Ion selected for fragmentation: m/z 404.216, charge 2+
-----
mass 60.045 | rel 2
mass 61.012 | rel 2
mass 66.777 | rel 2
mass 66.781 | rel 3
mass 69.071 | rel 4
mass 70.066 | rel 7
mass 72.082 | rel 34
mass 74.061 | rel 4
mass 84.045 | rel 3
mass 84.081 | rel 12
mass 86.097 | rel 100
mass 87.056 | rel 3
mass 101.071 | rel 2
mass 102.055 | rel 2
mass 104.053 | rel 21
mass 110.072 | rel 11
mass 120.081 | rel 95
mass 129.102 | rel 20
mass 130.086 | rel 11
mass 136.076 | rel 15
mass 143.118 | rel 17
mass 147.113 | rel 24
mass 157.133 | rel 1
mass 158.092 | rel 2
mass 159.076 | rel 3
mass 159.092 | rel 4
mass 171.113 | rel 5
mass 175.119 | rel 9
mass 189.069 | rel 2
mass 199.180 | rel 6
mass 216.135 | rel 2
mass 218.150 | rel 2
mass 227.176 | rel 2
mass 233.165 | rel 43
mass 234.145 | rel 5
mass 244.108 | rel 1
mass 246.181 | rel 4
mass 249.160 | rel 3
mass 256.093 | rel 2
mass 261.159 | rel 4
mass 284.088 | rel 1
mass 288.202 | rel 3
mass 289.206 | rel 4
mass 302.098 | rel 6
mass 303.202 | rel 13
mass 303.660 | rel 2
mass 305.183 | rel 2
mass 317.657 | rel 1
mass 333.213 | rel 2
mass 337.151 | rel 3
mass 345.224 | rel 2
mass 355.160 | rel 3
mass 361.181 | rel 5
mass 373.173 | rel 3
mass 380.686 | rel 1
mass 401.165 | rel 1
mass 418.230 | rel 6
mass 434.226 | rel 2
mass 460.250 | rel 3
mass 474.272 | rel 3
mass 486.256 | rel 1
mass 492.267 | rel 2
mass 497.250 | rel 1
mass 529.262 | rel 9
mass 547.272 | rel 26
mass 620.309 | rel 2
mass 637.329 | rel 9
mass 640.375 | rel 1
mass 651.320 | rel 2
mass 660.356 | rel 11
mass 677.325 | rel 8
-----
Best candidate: FIEDGVK, 99%
Modifications: none; Calculated monoisotopic mass: 806.4174 Da; Explained intensity: 68%; Protein's organism: Myxococcus xanthus; Order taken from the database: none
Ions assigned:
V immonium: 72.082
E-H2O immonium: 84.045
K-NH3 immonium: 84.081
L/I immonium: 86.097
E immonium: 102.055
F immonium: 120.081
y1-H2O: 129.102
y1-NH3: 130.086
y1: 147.113
a2: 233.165
y2: 246.181
b2: 261.159
int(EDG-H2O): 284.088
int(EDG): 302.098
y3: 303.202
int(EDGV): 401.165
y4: 418.230
y5-H2O: 529.262
y5: 547.272
y6: 660.356

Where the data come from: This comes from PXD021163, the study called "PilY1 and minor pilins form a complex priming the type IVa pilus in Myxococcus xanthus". The specimen is from Myxococcus xanthus DK 1622. Experimental condition: strain: DK1622 derivative. Digest: trypsin. MS/MS acquired on Q Exactive.